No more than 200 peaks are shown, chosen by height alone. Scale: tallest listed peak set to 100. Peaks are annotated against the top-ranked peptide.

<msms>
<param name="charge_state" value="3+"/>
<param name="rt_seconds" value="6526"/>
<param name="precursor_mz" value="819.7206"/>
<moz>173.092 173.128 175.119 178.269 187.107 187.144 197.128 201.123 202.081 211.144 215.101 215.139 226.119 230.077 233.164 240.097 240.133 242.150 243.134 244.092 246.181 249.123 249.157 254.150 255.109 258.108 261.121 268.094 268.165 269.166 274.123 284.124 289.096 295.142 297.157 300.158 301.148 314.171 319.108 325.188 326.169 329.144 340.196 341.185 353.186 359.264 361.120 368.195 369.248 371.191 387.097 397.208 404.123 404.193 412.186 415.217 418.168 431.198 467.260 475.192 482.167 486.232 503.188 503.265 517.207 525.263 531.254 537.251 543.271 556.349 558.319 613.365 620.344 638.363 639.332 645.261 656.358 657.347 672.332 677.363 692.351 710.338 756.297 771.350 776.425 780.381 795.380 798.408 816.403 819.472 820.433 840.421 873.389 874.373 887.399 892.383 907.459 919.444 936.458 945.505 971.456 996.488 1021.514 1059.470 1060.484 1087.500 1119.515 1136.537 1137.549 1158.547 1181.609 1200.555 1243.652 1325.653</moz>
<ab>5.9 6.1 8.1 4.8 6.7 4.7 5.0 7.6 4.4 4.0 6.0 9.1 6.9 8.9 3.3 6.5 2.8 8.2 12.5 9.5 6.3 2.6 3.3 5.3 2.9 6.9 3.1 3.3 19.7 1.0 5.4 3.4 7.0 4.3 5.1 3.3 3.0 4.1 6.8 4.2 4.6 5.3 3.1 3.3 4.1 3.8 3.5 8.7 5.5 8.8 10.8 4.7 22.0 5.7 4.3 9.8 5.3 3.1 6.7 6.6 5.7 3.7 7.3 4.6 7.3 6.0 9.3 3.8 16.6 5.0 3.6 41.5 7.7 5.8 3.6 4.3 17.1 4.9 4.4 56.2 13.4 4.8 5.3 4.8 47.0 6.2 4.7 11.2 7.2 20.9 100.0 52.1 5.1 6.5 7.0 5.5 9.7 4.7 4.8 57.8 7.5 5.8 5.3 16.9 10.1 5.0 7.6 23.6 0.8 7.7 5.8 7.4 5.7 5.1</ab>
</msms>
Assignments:
- y2 +VK, 246.181
- y3 +I, 359.264
- y6 +GGM[Oxidation], 620.344
- y7 +G, 677.363
- y8 +Y, 840.421
- y9 +M, 971.456
- y9^2, 486.232
- y11 +DN, 1200.555
- b2 +AT, 173.092
- b4 +LE, 415.217
- b5 +Q, 543.271
- b6 +L, 656.358
- b7 +C[Carbamidomethyl], 816.403
- b9 +QD, 1059.470
- b10 +V, 1158.547
- y7-CH4SO, 613.365
- y8-CH4SO, 776.425
- y10-CH4SO, 1021.514
- y11-CH4SO, 1136.537
- y16-H2O^2, 892.383
- b3-H2O, 268.165
- b4-H2O, 397.208
- b5-H2O, 525.263
- b6-H2O, 638.363
- b6-NH3, 639.332
- internal-DVV, 314.171
- internal-GGGM[Oxidation], 319.108
- internal-VDN, 329.144
- internal-LEQ, 371.191
- internal-C[Carbamidomethyl]QD, 404.123
- internal-C[Carbamidomethyl]QDV, 503.188
- internal-LC[Carbamidomethyl]QD, 517.207
- b3-H2O iso1, 269.166
- y11-CH4SO iso1, 1137.549
Proposed sequence: ATLEQLC[Carbamidomethyl]QDVVDNMYGGGM[Oxidation]IVK 99%
PTMs: carbamidomethylation on C7 and oxidation on M19; Precursor mass error: +0.6 ppm; Explained intensity: 42%; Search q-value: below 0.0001; Protein: Uncharacterized protein (g.16097, A0A1B6G5A7); Measured neutral mass: 2456.140 Da; Order taken from the database: A1-T2, L3-E4, Q8-D9, D12-N13, G17-M19, V21-K22

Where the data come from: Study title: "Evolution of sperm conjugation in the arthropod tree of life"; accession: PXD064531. Digestion protease: trypsin. Measured on Orbitrap Fusion Lumos.